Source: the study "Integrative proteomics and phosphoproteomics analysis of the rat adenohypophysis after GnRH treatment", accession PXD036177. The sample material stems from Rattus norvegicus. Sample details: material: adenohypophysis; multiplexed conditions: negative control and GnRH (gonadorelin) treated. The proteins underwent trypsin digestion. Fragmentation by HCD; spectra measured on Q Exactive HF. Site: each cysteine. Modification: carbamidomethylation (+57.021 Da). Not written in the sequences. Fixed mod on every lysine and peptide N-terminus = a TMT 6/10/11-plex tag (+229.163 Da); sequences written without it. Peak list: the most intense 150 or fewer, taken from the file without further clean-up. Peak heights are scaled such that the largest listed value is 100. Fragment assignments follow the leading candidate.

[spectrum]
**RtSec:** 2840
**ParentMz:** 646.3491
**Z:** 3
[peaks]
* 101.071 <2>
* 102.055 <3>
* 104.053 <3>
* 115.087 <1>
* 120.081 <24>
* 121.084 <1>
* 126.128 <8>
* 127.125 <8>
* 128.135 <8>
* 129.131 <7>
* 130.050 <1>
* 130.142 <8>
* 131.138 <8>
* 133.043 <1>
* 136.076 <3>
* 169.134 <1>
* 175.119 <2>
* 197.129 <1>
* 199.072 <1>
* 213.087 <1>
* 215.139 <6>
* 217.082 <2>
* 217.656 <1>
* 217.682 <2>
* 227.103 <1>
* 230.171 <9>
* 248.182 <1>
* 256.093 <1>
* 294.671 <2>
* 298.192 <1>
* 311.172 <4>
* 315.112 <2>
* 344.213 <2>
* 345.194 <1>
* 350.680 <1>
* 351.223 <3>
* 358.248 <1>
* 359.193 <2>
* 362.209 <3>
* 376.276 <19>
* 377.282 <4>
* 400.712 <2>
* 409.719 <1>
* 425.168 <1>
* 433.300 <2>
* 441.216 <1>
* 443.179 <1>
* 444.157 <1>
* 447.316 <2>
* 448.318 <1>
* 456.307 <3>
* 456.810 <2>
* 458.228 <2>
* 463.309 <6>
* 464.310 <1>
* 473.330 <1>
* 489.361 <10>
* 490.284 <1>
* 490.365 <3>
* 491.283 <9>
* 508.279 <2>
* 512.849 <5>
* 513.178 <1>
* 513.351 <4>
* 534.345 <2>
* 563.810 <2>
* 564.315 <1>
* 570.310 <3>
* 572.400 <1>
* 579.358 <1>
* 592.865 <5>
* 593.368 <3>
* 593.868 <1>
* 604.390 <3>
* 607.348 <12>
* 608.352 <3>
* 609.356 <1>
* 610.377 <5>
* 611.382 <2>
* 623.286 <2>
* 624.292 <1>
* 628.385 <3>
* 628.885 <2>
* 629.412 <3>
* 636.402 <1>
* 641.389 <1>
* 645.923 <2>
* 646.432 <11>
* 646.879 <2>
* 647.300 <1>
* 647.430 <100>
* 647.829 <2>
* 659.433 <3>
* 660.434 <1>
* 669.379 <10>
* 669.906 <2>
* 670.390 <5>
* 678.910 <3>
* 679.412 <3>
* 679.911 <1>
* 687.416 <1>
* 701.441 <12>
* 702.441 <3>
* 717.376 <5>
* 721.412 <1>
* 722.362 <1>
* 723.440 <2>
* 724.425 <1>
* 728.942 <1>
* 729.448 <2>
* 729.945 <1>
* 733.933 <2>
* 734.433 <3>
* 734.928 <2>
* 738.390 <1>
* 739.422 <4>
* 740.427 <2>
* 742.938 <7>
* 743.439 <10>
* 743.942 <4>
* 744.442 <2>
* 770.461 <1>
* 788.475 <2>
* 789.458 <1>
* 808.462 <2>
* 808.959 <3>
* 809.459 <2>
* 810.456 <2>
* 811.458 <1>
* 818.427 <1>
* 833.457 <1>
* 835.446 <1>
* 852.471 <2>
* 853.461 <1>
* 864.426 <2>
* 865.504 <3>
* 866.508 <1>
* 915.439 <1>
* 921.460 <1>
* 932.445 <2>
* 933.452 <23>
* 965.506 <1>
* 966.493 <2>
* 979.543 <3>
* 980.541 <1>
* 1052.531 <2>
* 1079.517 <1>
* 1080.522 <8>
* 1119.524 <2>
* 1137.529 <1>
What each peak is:
102.055 E immonium
104.053 M immonium
120.081 F immonium
121.084 F immonium+i
126.128 reporter
127.125 reporter
128.135 reporter
129.131 reporter
130.142 reporter
131.138 reporter
133.043 C(cam) immonium
230.171 cleaved tag
315.112 int(PCG)
351.223 y4²⁺
376.276 y1
377.282 y1+i
444.157 int(PCGE)
489.361 y2
490.365 y2+i
508.279 b2
579.358 a3
604.390 y3
607.348 b3
608.352 b3+i
609.356 b3+2i
701.441 y4
702.441 y4+i
864.426 b5
921.460 b6
1119.524 b8-H2O
1137.529 b8
Call: MFVPCGESVPDLK [99%]
Chemical formula: C81[13C]8H143N17[15N]2O24S2; Monoisotopic mass: 1936.0204 Da; Error: +2.6 ppm; Backbone bonds with an ion: 9 of 12; Protein's organism: Rattus norvegicus; Order not shown by the fragments: M1-F2, P4-C5, E7-S8